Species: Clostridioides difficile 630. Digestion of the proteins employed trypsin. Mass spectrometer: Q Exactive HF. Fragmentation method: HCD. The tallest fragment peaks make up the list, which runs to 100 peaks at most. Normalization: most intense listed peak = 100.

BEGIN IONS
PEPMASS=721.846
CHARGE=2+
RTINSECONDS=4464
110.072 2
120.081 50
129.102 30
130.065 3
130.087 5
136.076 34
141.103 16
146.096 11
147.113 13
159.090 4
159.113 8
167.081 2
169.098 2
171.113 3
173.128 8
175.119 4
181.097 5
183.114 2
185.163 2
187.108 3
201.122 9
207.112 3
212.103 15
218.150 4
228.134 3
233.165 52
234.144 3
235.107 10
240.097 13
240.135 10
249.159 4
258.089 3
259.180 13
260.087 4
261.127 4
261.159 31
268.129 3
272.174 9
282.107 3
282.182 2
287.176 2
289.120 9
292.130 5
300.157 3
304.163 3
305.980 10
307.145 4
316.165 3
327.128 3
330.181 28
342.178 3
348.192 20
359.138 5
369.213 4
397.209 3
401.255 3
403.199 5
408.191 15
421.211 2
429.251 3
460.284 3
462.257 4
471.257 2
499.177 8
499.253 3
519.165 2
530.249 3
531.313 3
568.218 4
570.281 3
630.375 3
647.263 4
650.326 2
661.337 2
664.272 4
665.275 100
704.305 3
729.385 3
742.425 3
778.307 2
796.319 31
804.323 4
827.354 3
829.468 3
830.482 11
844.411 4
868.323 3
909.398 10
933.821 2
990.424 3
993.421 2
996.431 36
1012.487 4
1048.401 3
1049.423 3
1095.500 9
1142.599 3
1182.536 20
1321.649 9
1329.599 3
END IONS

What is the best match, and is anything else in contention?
{"IFSVSIMPC(cam)TC(cam)K": "99%"}

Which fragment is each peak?
120.08: imm(F), 129.10: y1-18, 130.09: y1-17, 147.11: y1, 159.11: int. SV-28, 169.10: int. SV-18, 173.13: int. SI-28, 183.11: int. SI-18, 187.11: int. SV, 201.12: int. SI, 207.11: int. FS-28, 233.17: a2, 235.11: int. FS, 258.09: int. PC(cam), 261.16: b2, 307.15: y2, 330.18: b3-18, 348.19: b3, 359.14: int. PC(cam)T, 408.19: y3, 421.21: int. FSVS, 429.25: b4-18, 519.17: int. PC(cam)TC(cam), 568.22: y4, 647.26: y5-18, 665.28: y5, 778.31: y6-18, 796.32: y6, 909.40: y7, 996.43: y8, 1095.50: y9, 1182.54: y10, 1329.60: y11

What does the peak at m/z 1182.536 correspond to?
The m/z 1182.536 peak is y10, meaning the last 10 residues (SVSIMPCTCK), charge 1+.

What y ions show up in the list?
y1, y2, y3, y4, y5, y6, y7, y8, y9, y10 and y11.